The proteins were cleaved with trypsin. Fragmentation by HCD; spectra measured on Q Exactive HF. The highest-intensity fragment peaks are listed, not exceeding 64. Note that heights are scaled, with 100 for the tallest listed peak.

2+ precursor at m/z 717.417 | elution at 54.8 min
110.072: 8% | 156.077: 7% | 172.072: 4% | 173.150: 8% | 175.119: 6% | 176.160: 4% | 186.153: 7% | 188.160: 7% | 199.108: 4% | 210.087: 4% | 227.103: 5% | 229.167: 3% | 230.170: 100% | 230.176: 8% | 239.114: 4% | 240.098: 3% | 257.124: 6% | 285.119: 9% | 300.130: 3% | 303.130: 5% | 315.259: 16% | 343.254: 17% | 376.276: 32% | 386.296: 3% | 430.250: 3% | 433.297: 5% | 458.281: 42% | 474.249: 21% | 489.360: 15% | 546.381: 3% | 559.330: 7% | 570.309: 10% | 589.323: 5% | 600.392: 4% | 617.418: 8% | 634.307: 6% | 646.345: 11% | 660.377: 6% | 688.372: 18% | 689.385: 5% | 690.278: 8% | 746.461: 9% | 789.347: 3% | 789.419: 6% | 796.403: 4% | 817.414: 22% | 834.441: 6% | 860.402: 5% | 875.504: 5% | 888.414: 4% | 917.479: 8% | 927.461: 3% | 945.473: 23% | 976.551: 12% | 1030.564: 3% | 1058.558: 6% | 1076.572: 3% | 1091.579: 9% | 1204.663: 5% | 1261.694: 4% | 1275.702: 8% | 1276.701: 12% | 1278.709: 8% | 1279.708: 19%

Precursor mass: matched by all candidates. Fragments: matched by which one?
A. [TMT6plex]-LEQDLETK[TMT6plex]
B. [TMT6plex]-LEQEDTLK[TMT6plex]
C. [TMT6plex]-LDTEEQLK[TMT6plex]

Option C: [TMT6plex]-LDTEEQLK[TMT6plex].

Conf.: 99%
Peak assignments: cleaved tag = 230.170 | a1 = 315.259 | b1 = 343.254 | y1 = 376.276 | b2 = 458.281 | y2 = 489.360 | b3 = 559.330 | y3-NH3 = 600.392 | y3 = 617.418 | a4 = 660.377 | b4 = 688.372 | y4 = 746.461 | a5 = 789.419 | b5 = 817.414 | y5 = 875.504 | a6 = 917.479 | b6-H2O = 927.461 | b6 = 945.473 | y6 = 976.551 | a7 = 1030.564 | b7 = 1058.558 | y7 = 1091.579